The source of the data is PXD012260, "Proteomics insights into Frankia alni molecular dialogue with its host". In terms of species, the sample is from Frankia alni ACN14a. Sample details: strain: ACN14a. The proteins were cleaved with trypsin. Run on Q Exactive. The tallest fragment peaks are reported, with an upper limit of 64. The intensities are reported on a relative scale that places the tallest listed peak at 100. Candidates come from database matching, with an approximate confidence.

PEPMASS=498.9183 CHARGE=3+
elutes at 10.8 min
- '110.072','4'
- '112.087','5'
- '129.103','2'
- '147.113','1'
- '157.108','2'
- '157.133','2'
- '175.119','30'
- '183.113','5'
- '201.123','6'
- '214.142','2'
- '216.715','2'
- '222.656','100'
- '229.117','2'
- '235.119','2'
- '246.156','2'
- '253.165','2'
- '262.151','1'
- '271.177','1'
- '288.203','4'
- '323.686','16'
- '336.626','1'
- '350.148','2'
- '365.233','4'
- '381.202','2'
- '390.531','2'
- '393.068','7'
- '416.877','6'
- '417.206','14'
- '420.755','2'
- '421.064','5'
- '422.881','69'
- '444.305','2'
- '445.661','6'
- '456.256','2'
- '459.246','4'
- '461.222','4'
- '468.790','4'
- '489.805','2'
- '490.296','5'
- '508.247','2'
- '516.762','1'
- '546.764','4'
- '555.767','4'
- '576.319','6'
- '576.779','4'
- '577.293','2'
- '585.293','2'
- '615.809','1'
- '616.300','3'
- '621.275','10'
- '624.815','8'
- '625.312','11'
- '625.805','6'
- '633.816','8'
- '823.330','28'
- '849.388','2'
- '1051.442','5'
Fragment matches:
175.119 → y1 +R
444.305 → y3 +LR
222.656 → y3++
323.686 → y5++ +SD
381.202 → y6++ +D
459.246 → y7++ +R
516.762 → y8++ +D
585.293 → y9++ +H
390.531 → y9+++
633.816 → y10++ +P
422.881 → y10+++
461.222 → y11+++ +D
229.117 → b2 +LD
849.388 → b7
1051.442 → b9 +SD
157.108 → y1-H2O
214.142 → y3-NH3++
508.247 → y8-NH3++
576.779 → y9-NH3++
624.815 → y10-H2O++
625.312 → y10-NH3++
201.123 → a2
235.119 → int(PH)
350.148 → int(DPH)
621.275 → int(PHDRD)
110.072 → imm H
112.087 → imm R-NH3
Suggested sequence: LDPHDRDSDLRR (prob. 99%)
Mods: none
Calculated mass: 1493.7335 Da
Intensity explained: 69%
Bonds covered: 9 of 11
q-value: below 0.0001
From protein: Methyltransferase (FRAAL4484, Q0RHA5)
Residues: 133-144
Protein's organism: Frankia alni